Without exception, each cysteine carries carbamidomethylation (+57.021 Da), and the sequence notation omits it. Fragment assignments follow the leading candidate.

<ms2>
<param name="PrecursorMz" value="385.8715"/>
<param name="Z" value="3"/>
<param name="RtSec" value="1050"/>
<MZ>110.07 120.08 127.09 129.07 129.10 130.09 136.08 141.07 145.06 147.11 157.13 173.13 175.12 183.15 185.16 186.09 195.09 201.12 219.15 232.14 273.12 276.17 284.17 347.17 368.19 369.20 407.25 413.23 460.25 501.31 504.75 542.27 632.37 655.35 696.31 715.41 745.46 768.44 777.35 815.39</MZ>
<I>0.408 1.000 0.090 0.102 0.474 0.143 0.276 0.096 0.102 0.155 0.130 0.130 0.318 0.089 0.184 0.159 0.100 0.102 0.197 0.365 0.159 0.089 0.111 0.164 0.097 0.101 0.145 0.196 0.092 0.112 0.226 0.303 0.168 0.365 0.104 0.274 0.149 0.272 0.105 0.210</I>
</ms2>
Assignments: 147.11 (y1 +K) | 284.17 (y2 +H) | 815.39 (y7) | 129.07 (b2 +GA) | 129.10 (y1-H2O) | 130.09 (y1-NH3) | 110.07 (Imm-H)
Best candidate: GALVSEDLSHK (prob. 65%)

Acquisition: The sample analysed here came from Arabidopsis thaliana. The sample: material: whole seedlings; time: 11 days old. Enzyme used for proteolysis: trypsin. The instrument was Orbitrap Fusion Lumos, and the fragmentation method was HCD.